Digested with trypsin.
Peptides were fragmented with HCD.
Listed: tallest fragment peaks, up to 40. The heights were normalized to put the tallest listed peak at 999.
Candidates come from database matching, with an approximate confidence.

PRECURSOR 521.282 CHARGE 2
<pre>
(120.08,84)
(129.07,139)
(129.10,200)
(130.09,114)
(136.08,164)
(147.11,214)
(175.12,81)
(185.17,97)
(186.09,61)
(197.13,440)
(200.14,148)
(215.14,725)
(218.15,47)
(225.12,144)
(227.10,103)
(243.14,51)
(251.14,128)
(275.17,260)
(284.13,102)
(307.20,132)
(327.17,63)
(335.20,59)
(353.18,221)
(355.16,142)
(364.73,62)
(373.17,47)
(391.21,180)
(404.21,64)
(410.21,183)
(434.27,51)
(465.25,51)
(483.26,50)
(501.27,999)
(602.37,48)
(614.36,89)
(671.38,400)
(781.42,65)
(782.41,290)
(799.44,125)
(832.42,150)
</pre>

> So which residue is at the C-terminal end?
Lysine, written K.

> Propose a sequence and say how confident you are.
{"EIQGLPEGAK": "99%"}

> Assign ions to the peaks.
y5 at 501.27 | a2 at 215.14 | y7 at 671.38 | y8-NH3 at 782.41 | y3 at 275.17 | b3-H2O at 353.18 | y1 at 147.11 | y1-H2O at 129.10 | b4-H2O at 410.21 | y8-H2O^2 at 391.21 | y2-H2O at 200.14 | b2-H2O at 225.12 | internal-PEGA at 355.16 | internal-GA at 129.07 | y5^2 at 251.14 | y8 at 799.44 | y1-NH3 at 130.09 | internal-PE at 227.10 | internal-PEG at 284.13 | y6 at 614.36 | y8-H2O at 781.42 | y4 at 404.21 | internal-QG at 186.09 | b2 at 243.14 | y5-H2O at 483.26 | y2 at 218.15

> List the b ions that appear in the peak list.
b2.

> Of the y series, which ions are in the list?
y1, y2, y3, y4, y5, y6, y7 and y8.

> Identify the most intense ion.
That's y5 at m/z 501.27, in other words the last 5 residues (PEGAK), charge 1+.